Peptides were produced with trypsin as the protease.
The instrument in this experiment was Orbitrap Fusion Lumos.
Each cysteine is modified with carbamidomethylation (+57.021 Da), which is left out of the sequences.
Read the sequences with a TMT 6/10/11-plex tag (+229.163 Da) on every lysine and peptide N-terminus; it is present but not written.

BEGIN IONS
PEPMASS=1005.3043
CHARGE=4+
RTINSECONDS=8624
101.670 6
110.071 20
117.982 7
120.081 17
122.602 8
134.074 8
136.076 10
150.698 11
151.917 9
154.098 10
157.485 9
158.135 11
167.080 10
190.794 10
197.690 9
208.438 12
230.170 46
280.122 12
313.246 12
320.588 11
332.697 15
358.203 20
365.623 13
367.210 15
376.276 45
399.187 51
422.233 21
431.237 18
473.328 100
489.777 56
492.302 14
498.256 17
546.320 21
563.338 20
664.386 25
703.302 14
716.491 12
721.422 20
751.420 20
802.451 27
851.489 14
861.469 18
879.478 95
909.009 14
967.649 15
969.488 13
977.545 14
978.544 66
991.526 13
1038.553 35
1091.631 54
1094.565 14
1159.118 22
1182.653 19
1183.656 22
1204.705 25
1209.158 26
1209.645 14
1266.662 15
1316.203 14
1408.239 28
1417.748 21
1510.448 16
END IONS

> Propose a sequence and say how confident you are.
YVATSQVLLPSVDVLQGSDDFLTCNVKHPK - near certain, 99%

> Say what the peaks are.
376.276 (y1), 473.328 (y2), 967.649 (y4), 721.422 (y8++), 909.009 (y11++), 1038.553 (y14++), 1159.118 (y16++), 492.302 (b2), 563.338 (b3), 664.386 (b4), 751.420 (b5), 879.478 (b6), 978.544 (b7), 1091.631 (b8), 1204.705 (b9), 861.469 (b6-H2O), 399.187 (internal PSVD), 498.256 (internal PSVDV), 110.071 (immonium H), 120.081 (immonium F), 136.076 (immonium Y), 230.170 (cleaved tag)

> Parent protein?
Ig-like domain-containing protein (A0ABI7Y275), residues 42 to 71.

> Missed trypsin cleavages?
The missed-cleavage count is 1, with no cut after K27.

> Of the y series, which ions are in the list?
y1, y2, y4, y8, y11, y14 and y16.

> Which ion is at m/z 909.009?
The identity of the m/z 909.009 peak is y11++: the last 11 residues (DFLTCNVKHPK), charge 2+.